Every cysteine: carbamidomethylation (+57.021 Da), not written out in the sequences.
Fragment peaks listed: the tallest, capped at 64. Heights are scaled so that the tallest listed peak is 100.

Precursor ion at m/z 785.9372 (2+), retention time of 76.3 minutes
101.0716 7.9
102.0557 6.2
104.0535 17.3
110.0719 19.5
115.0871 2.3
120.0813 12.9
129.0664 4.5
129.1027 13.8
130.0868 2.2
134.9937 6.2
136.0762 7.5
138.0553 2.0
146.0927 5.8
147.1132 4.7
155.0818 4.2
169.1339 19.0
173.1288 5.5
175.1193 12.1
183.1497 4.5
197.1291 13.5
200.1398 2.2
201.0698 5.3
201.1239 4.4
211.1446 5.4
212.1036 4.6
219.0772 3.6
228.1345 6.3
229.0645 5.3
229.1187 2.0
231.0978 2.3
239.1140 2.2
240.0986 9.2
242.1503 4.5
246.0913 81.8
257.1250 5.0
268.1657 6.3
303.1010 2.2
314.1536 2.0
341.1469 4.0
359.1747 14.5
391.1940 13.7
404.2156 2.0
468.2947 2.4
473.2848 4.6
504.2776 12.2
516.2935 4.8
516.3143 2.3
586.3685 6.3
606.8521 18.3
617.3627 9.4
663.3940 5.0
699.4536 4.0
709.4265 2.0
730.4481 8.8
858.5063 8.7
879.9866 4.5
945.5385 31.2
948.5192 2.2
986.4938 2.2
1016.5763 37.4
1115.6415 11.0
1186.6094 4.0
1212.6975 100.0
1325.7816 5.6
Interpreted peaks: {"immonium Q": 101.0716, "immonium E": 102.0557, "immonium M": 104.0535, "internal PV-CO": 169.1339, "internal IS-CO": 173.1288, "y1": 175.1193, "internal LP-CO": 183.1497, "internal PV": 197.1291, "internal NL-CO": 200.1398, "internal IS": 201.1239, "internal LP": 211.1446, "internal NL": 228.1345, "b2-NH3": 229.0645, "internal QL": 242.1503, "b2": 246.0913, "internal PVA": 268.1657, "b3": 359.1747, "y3": 391.1940, "y4": 504.2776, "y11(2+)": 606.8521, "y5": 617.3627, "y12(2+)": 663.3940, "y6": 730.4481, "y7": 858.5063, "y8": 945.5385, "y9": 1016.5763, "y10": 1115.6415, "y11": 1212.6975, "y12": 1325.7816}
Candidate: MNLPVASQLIISER - 0.99
Molecular formula: C68H119N19O21S; Calculated mass: 1569.8549 Da; Source protein: Zinc finger protein 658 (ZNF658, Q5TYW1); Residues: 144-157; Taxon: Homo sapiens; Order not shown by the fragments: M1-N2, S12-E13

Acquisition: Organism of origin: Homo sapiens. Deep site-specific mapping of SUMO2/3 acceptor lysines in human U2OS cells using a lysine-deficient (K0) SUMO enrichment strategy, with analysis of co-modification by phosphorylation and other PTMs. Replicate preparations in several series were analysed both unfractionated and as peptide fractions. Recorded for this sample: strain: U2OS; material: cells; method: Q Exactive HF. Digestion protease: trypsin. MS/MS fragmentation: HCD.